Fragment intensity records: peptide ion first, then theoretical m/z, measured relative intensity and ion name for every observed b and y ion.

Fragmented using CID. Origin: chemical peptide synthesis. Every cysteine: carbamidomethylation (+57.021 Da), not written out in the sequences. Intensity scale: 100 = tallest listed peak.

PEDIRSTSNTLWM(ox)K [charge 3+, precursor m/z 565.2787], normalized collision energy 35
ion 734.367: 100 (y12++)
ion 676.853: 74 (y11++)
ion 799.394: 38 (b7)
ion 798.888: 29 (y13++)
ion 342.130: 27 (b3)
ion 480.228: 16 (y3)
ion 542.261: 13 (y9++)
ion 593.312: 13 (y4)
ion 551.262: 12 (b10++)
ion 227.103: 11 (b2)
ion 500.738: 10 (b9++)
ion 694.359: 10 (y5)
ion 607.804: 9 (b11++)
ion 774.362: 8 (b13++)
ion 294.148: 7 (y2)
ion 700.844: 7 (b12++)
ion 620.311: 5 (y10++)
ion 400.201: 4 (b7++)
ion 1214.601: 4 (b11)
ion 443.717: 4 (b8++)
ion 808.402: 4 (y6)
ion 611.315: 4 (b5)
ion 895.434: 4 (y7)
ion 886.427: 3 (b8)
ion 1000.469: 3 (b9)
ion 1083.514: 2 (y9)
ion 1101.517: 2 (b10)
ion 306.161: 2 (b5++)
ion 349.677: 2 (b6++)
ion 448.221: 2 (y7++)
ion 455.214: 2 (b4)
ion 347.683: 2 (y5++)
ion 698.347: 1 (b6)
ion 996.482: 1 (y8)
ion 297.159: 1 (y4++)
ion 498.745: 1 (y8++)
ion 404.705: 1 (y6++)
ion 240.617: 1 (y3++)
ion 1400.680: 1 (b12)
ion 1352.699: 1 (y11)

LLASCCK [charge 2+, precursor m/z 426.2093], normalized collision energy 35
ion 625.243: 100 (y5)
ion 313.125: 34 (y5++)
ion 227.175: 32 (b2)
ion 554.206: 11 (y4)
ion 298.213: 5 (b3)
ion 738.327: 5 (y6)
ion 705.306: 2 (b6)
ion 369.667: 2 (y6++)
ion 467.174: 2 (y3)
ion 147.113: 2 (y1)
ion 385.245: 1 (b4)
ion 545.275: 1 (b5)
ion 307.143: 1 (y2)

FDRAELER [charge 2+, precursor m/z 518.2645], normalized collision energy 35
ion 387.217: 100 (y6++)
ion 861.410: 34 (b7)
ion 617.325: 19 (y5)
ion 417.246: 18 (y3)
ion 619.283: 17 (b5)
ion 175.119: 16 (y1)
ion 888.453: 13 (y7)
ion 732.367: 10 (b6)
ion 419.204: 6 (b3)
ion 546.288: 6 (y4)
ion 444.730: 3 (y7++)
ion 490.241: 3 (b4)
ion 304.162: 2 (y2)
ion 263.103: 2 (b2)
ion 431.209: 1 (b7++)
ion 309.166: 1 (y5++)
ion 310.145: 1 (b5++)
ion 773.426: 1 (y6)
ion 273.648: 1 (y4++)

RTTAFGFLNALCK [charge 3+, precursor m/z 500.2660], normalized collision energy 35
ion 605.308: 100 (y5)
ion 447.745: 75 (b8++)
ion 676.843: 65 (b12++)
ion 781.399: 57 (b7)
ion 540.285: 47 (b10++)
ion 420.228: 44 (y3)
ion 391.203: 40 (b7++)
ion 596.827: 35 (b11++)
ion 491.265: 34 (y4)
ion 718.392: 33 (y6)
ion 634.331: 32 (b6)
ion 359.699: 29 (y6++)
ion 307.143: 27 (y2)
ion 461.744: 19 (y8++)
ion 577.309: 15 (b5)
ion 430.241: 12 (b4)
ion 433.234: 9 (y7++)
ion 303.157: 9 (y5++)
ion 317.669: 9 (b6++)
ion 894.483: 6 (b8)
ion 535.279: 5 (y9++)
ion 147.113: 4 (y1)
ion 922.482: 3 (y8)
ion 289.158: 3 (b5++)
ion 865.460: 3 (y7)
ion 504.767: 2 (b9++)
ion 1079.563: 1 (b10)
ion 671.845: 1 (y12++)
ion 621.321: 1 (y11++)
ion 215.624: 1 (b4++)
ion 258.156: 1 (b2)
ion 1008.526: 1 (b9)
ion 1192.647: 1 (b11)
ion 246.136: 1 (y4++)
ion 154.075: 1 (y2++)
ion 1241.635: 1 (y11)

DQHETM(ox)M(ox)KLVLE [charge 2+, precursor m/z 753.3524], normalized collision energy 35
ion 623.284: 100 (b10++)
ion 679.826: 94 (b11++)
ion 631.810: 35 (y10++)
ion 573.750: 31 (b9++)
ion 1245.560: 17 (b10)
ion 905.313: 15 (b7)
ion 695.839: 14 (y11++)
ion 510.194: 11 (b4)
ion 601.392: 10 (y5)
ion 996.510: 10 (y8)
ion 611.242: 10 (b5)
ion 517.208: 9 (b8++)
ion 1033.408: 8 (b8)
ion 1146.492: 8 (b9)
ion 261.145: 8 (y2)
ion 1125.553: 6 (y9)
ion 381.152: 5 (b3)
ion 758.277: 5 (b6)
ion 895.463: 3 (y7)
ion 360.213: 2 (y3)
ion 1262.612: 2 (y10)
ion 473.297: 2 (y4)
ion 244.093: 1 (b2)
ion 453.160: 1 (b7++)
ion 498.759: 1 (y8++)
ion 563.280: 1 (y9++)
ion 1358.644: 1 (b11)
ion 448.235: 1 (y7++)

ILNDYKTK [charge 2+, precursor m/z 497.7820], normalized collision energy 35
ion 768.389: 100 (y6)
ion 441.240: 36 (y7++)
ion 227.175: 20 (b2)
ion 384.698: 15 (y6++)
ion 456.245: 14 (b4)
ion 539.319: 13 (y4)
ion 654.346: 13 (y5)
ion 848.451: 11 (b7)
ion 881.473: 10 (y7)
ion 376.255: 7 (y3)
ion 248.160: 6 (y2)
ion 747.404: 6 (b6)
ion 341.218: 5 (b3)
ion 619.309: 4 (b5)
ion 374.205: 2 (b6++)
ion 147.113: 2 (y1)
ion 327.676: 1 (y5++)
ion 270.163: 1 (y4++)

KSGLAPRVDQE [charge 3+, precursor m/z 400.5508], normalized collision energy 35
ion 526.796: 100 (b10++)
ion 457.277: 30 (b5)
ion 355.719: 27 (b7++)
ion 229.142: 27 (b5++)
ion 386.240: 21 (b4)
ion 462.767: 15 (b9++)
ion 148.060: 13 (y1)
ion 405.253: 7 (b8++)
ion 391.146: 6 (y3)
ion 536.275: 4 (y10++)
ion 372.188: 3 (y6++)
ion 490.214: 2 (y4)
ion 277.668: 1 (b6++)
ion 276.119: 1 (y2)
ion 743.368: 1 (y6)
ion 710.431: 1 (b7)
ion 216.134: 1 (b2)
ion 924.526: 1 (b9)
ion 193.624: 1 (b4++)
ion 407.706: 1 (y7++)
ion 273.156: 1 (b3)
ion 646.315: 1 (y5)
ion 554.330: 1 (b6)
ion 814.405: 1 (y7)

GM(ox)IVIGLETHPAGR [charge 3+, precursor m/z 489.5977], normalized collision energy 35
ion 575.322: 100 (y11++)
ion 469.246: 68 (y9++)
ion 631.864: 59 (y12++)
ion 525.788: 49 (y10++)
ion 205.064: 19 (b2)
ion 318.148: 17 (b3)
ion 417.217: 14 (b4)
ion 530.301: 11 (b5)
ion 319.672: 5 (y6++)
ion 384.193: 5 (y7++)
ion 400.230: 4 (y4)
ion 440.735: 4 (y8++)
ion 587.322: 2 (b6)
ion 700.406: 2 (b7)
ion 638.337: 1 (y6)
ion 767.379: 1 (y7)
ion 880.464: 1 (y8)
ion 534.281: 1 (b10++)
ion 537.289: 1 (y5)
ion 269.148: 1 (y5++)
ion 829.449: 1 (b8)
ion 937.485: 1 (y9)
ion 618.326: 1 (b12++)
ion 646.837: 1 (b13++)
ion 175.119: 1 (y1)
ion 232.140: 1 (y2)
ion 582.808: 1 (b11++)
ion 705.382: 1 (y13++)
ion 303.178: 1 (y3)
ion 930.496: 1 (b9)
ion 1050.569: 1 (y10)
ion 1067.555: 1 (b10)

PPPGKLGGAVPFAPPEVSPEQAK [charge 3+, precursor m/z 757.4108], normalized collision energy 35
ion 541.280: 100 (y10++)
ion 1081.552: 52 (y10)
ion 1189.673: 50 (b13)
ion 595.340: 38 (b13++)
ion 698.859: 37 (y13++)
ion 874.515: 27 (b10)
ion 748.393: 26 (y14++)
ion 984.500: 20 (y9)
ion 643.866: 19 (b14++)
ion 576.798: 9 (y11++)
ion 1038.560: 9 (y21++)
ion 492.753: 8 (y9++)
ion 1118.636: 7 (b12)
ion 572.304: 6 (y5)
ion 659.336: 6 (y6)
ion 559.821: 6 (b12++)
ion 1152.589: 6 (y11)
ion 1396.711: 5 (y13)
ion 692.393: 5 (b15++)
ion 647.388: 3 (b7)
ion 971.567: 3 (b11)
ion 806.448: 3 (b17++)
ion 486.287: 3 (b11++)
ion 840.933: 3 (y17++)
ion 475.251: 2 (y4)
ion 590.366: 2 (b6)
ion 897.475: 2 (y18++)
ion 898.491: 2 (b19++)
ion 887.447: 2 (y8)
ion 704.409: 2 (b8)
ion 477.282: 2 (b5)
ion 849.964: 2 (b18++)
ion 1299.658: 2 (y12)
ion 1062.560: 2 (b22++)
ion 775.446: 2 (b9)
ion 388.227: 1 (b9++)
ion 346.208: 1 (y3)
ion 1087.086: 1 (y22++)
ion 812.422: 1 (y16++)
ion 444.227: 1 (y8++)
ion 324.197: 1 (b7++)
ion 286.656: 1 (y5++)
ion 783.912: 1 (y15++)
ion 1286.726: 1 (b14)
ion 961.523: 1 (y19++)
ion 239.145: 1 (b5++)
ion 349.187: 1 (b4)
ion 218.150: 1 (y2)
ion 292.166: 1 (b3)
ion 1698.921: 1 (b18)
ion 238.129: 1 (y4++)
ion 1566.816: 1 (y15)
ion 1383.778: 1 (b15)
ion 330.172: 1 (y6++)

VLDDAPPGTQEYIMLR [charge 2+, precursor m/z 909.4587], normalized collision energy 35
ion 652.837: 100 (y11++)
ion 1304.667: 43 (y11)
ion 1207.614: 11 (y10)
ion 514.251: 6 (b5)
ion 1375.704: 5 (y12)
ion 419.243: 4 (y3)
ion 688.356: 3 (y12++)
ion 866.425: 3 (b9)
ion 1286.590: 3 (b12)
ion 952.492: 3 (y7)
ion 1399.674: 3 (b13)
ion 532.328: 3 (y4)
ion 824.433: 2 (y6)
ion 1110.561: 2 (y9)
ion 695.391: 2 (y5)
ion 803.383: 2 (y14++)
ion 1643.799: 2 (b15)
ion 604.311: 2 (y10++)
ion 1053.540: 2 (y8)
ion 443.214: 1 (b4)
ion 611.304: 1 (b6)
ion 745.869: 1 (y13++)
ion 994.484: 1 (b10)
ion 1123.527: 1 (b11)
ion 328.187: 1 (b3)
ion 765.378: 1 (b8)
ion 1530.714: 1 (b14)
ion 288.203: 1 (y2)
ion 1605.758: 1 (y14)
ion 1490.731: 1 (y13)
ion 859.925: 1 (y15++)
ion 708.356: 1 (b7)
ion 527.273: 1 (y8++)

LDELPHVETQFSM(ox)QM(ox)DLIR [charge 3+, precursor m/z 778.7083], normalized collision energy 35
ion 932.440: 100 (y15++)
ion 1080.503: 85 (b18++)
ion 586.776: 73 (y9++)
ion 1025.475: 71 (y8)
ion 933.468: 60 (b8)
ion 513.241: 59 (y8++)
ion 791.408: 47 (y6)
ion 1162.574: 45 (b10)
ion 938.443: 42 (y7)
ion 663.349: 39 (y5)
ion 655.325: 37 (b11++)
ion 1309.642: 35 (b11)
ion 516.314: 34 (y4)
ion 1172.544: 32 (y9)
ion 701.329: 32 (y11++)
ion 804.425: 29 (b7)
ion 909.906: 28 (b15++)
ion 967.419: 27 (b16++)
ion 698.841: 27 (b12++)
ion 469.725: 25 (y7++)
ion 836.388: 24 (b14++)
ion 288.203: 24 (y2)
ion 988.982: 24 (y16++)
ion 471.245: 23 (b4)
ion 1023.961: 21 (b17++)
ion 581.791: 19 (b10++)
ion 358.161: 19 (b3)
ion 705.357: 17 (b6)
ion 401.287: 15 (y3)
ion 765.850: 14 (y12++)
ion 1034.515: 12 (b9)
ion 815.384: 10 (y13++)
ion 883.914: 10 (y14++)
ion 650.805: 9 (y10++)
ion 772.359: 7 (b13++)
ion 396.208: 7 (y6++)
ion 229.118: 6 (b2)
ion 1111.017: 6 (y18++)
ion 1396.674: 5 (b12)
ion 353.182: 4 (b6++)
ion 402.716: 3 (b7++)
ion 1300.602: 3 (y10)
ion 467.237: 3 (b8++)
ion 1543.710: 2 (b13)
ion 332.178: 2 (y5++)
ion 1401.650: 1 (y11)
ion 1530.693: 1 (y12)
ion 1671.768: 1 (b14)

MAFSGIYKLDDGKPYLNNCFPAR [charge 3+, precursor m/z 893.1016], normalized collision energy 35
ion 1251.594: 100 (y10)
ion 718.859: 86 (y12++)
ion 626.301: 78 (y10++)
ion 776.372: 67 (y13++)
ion 1036.007: 66 (y17++)
ion 878.394: 59 (y7)
ion 1241.587: 45 (b11)
ion 1126.560: 42 (b10)
ion 833.886: 34 (y14++)
ion 1426.703: 29 (b13)
ion 991.478: 29 (y8)
ion 764.351: 29 (y6)
ion 762.382: 25 (b14++)
ion 843.913: 23 (b15++)
ion 770.354: 23 (b7)
ion 1121.060: 22 (y19++)
ion 713.855: 21 (b13++)
ion 1014.498: 15 (b18++)
ion 1298.609: 14 (b12)
ion 650.308: 14 (y5)
ion 1154.541: 13 (y9)
ion 1164.576: 12 (y20++)
ion 1092.549: 12 (y18++)
ion 607.291: 11 (b6)
ion 1273.628: 10 (y22++)
ion 957.477: 10 (b17++)
ion 490.277: 10 (y4)
ion 343.209: 10 (y3)
ion 1011.533: 10 (b9)
ion 494.207: 9 (b5)
ion 690.348: 8 (y11++)
ion 1436.710: 7 (y12)
ion 1238.110: 7 (y21++)
ion 898.449: 7 (b8)
ion 1551.737: 6 (y13)
ion 1216.574: 6 (b21++)
ion 1094.514: 6 (b19++)
ion 506.270: 5 (b9++)
ion 439.701: 5 (y7++)
ion 437.185: 5 (b4)
ion 621.297: 5 (b11++)
ion 350.153: 4 (b3)
ion 900.455: 4 (b16++)
ion 1379.689: 3 (y11)
ion 577.774: 3 (y9++)
ion 1666.764: 1 (y14)
ion 496.243: 1 (y8++)
ion 1686.820: 1 (b15)